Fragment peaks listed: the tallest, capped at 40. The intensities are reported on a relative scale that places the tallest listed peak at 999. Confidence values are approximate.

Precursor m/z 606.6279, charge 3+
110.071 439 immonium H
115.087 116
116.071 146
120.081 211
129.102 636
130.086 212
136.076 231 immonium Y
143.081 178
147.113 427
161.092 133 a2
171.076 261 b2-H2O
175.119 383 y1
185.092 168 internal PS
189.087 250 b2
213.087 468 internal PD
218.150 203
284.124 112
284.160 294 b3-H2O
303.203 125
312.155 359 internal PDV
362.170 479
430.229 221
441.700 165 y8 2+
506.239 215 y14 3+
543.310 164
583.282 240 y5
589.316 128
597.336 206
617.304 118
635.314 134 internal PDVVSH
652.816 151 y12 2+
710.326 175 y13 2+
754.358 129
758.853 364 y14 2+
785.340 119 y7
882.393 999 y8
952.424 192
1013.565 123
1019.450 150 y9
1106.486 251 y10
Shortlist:
#1 STLPDVVSHPSDASSYR: 0.99
Calculated mass: 1816.8592 Da
Cleavages seen: 10 of 16
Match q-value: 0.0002
From protein: Homeobox protein Hox-A13 (HOXA13, P31271)
Location: 304-320
Taxon: Homo sapiens
Precursor neutral mass: 1816.862 Da
Order taken from the database: S1-T2, S11-D12, A13-Y16

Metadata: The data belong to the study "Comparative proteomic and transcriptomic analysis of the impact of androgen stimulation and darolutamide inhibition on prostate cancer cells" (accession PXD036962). The sample material stems from Homo sapiens. Recorded for this sample: strain: VCaP; material: prostate cancer cell line. The protease here was trypsin. Setup: Q Exactive Plus, HCD.